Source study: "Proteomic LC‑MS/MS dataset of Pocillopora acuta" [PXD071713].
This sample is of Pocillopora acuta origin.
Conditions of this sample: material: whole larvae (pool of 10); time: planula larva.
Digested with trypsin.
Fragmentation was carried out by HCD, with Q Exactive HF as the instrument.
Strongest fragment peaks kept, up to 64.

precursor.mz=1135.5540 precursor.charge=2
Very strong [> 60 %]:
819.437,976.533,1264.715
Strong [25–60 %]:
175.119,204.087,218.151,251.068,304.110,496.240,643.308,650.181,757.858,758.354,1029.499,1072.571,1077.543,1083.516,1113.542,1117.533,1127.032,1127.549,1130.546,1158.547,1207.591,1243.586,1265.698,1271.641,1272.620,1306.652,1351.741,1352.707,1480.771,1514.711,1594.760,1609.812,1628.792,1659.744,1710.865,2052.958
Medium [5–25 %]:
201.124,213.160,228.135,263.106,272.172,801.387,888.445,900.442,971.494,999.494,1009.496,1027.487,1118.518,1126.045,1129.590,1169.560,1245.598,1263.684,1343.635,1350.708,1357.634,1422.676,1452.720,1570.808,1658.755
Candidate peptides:
1. SSINRQDVEEINELFYDAK, probability 0.99
Formula: C98H152N26O36 | Calculated monoisotopic mass: 2269.0863 Da | Error: +3.2 ppm | Backbone bonds with an ion: 9 of 18 | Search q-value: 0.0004 | Observed mass: 2269.093 Da | Order not fixed by the main ion series: S1-D7, N12-E13, Y16-D17, A18-K19
Assigned peaks: y2 218.151, b11 1271.641, b17 2052.958, b13++ iso1 758.354, b13 1514.711, y4 496.240, parent-NH3++ 1127.032, y18-NH3++ 1083.516, b9 1029.499, b10 1158.547, b13++ 757.858, b14-H2O 1609.812, y5 643.308, a10 1130.546, b7 801.387, y8 999.494, b8 900.442, y2-NH3 201.124